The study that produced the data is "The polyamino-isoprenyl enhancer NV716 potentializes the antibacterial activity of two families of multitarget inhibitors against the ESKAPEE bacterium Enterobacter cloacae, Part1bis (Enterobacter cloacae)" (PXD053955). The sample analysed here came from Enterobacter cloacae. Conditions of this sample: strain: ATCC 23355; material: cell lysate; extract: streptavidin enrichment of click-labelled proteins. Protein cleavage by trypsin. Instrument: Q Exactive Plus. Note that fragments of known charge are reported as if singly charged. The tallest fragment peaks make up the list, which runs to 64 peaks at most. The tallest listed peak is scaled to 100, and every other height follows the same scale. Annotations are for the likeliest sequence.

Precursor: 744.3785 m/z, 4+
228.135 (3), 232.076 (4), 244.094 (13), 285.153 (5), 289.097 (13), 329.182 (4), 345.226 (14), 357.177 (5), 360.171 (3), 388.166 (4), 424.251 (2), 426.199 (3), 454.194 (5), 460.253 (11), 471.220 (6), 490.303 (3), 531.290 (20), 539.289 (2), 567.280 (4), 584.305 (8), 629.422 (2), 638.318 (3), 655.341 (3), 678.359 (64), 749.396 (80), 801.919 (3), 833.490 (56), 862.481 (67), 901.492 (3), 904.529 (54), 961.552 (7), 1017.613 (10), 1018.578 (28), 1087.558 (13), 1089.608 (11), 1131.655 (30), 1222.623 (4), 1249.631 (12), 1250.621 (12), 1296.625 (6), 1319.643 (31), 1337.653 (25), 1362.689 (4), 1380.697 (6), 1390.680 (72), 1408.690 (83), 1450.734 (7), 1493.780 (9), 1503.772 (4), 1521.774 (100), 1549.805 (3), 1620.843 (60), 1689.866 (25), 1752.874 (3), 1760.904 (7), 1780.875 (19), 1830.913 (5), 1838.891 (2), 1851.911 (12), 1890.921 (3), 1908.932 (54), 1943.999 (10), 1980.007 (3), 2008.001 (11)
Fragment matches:
| m/z | ion |
|---|---|
| 345.226 | y3 +AVR |
| 460.253 | y4 +D |
| 531.290 | y5 +A |
| 678.359 | y6 +F |
| 749.396 | y7 +A |
| 862.481 | y8 +I |
| 961.552 | y9 +V |
| 1018.578 | y10 +G |
| 1089.608 | y11 +A |
| 1249.631 | y12 +C[Carbamidomethyl] |
| 1222.623 | b24^2+ |
| 801.919 | y16-17^2+ |
| 228.135 | internal AGV |
| 289.097 | internal C[Carbamidomethyl]AG |
| 357.177 | internal ADAV |
| 388.166 | internal VC[Carbamidomethyl]AG |
Best match: APALM[Carbamidomethyl]AGHSLGEYSALVC[Carbamidomethyl]AGVIAFADAVR
Reliability: 20%
Could also be: [Carbamidomethyl]-APALMAGHSLGEYSALVC[Carbamidomethyl]AGVIAFADAVR, probability 10%
The fragments leave the site open.
Measured neutral mass: 2973.485 Da